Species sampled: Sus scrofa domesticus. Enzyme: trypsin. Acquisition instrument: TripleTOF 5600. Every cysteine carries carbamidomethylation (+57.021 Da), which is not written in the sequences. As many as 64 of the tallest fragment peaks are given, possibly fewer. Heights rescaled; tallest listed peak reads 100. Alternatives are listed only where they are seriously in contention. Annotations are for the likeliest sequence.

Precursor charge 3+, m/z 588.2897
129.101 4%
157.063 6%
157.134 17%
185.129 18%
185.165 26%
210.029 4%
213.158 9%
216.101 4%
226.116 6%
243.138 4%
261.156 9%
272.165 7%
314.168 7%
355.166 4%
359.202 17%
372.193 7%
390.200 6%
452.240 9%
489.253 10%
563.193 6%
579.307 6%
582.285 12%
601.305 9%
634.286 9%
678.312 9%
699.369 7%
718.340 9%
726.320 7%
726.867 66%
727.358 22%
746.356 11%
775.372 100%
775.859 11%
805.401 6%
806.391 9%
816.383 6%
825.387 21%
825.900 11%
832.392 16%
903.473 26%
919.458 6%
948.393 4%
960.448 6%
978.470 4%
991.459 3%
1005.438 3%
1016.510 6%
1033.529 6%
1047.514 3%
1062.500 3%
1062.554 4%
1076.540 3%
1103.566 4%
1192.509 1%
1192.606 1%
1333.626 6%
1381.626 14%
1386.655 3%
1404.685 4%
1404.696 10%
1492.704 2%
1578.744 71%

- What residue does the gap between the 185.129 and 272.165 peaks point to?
  They sit 87.036 apart, and that matches serine (S) (residue mass 87.032).

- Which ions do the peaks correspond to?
  y3 +SPR: 359.202
y6 +FGD: 678.312
y7 +P: 775.372
y8 +K: 903.473
y8²⁺: 452.240
y10 +SL: 1103.566
y12 +DD: 1333.626
y15 +SSA: 1578.744
y16²⁺ +A: 825.387
b2 +LA: 185.129
b3 +S: 272.165
b14: 1404.685
b15²⁺ +S: 746.356
y11-NH3²⁺: 601.305
y16-H2O²⁺: 816.383
b14-H2O: 1386.655
a2: 157.134
precursor-H2O³⁺: 582.285

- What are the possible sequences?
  {"LASSADDSLKPFGDSPR": 0.99}

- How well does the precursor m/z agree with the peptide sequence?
  Calc. m/z 588.2917, error -3.4 ppm.

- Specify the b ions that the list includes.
  b2, b3, b14 and b15.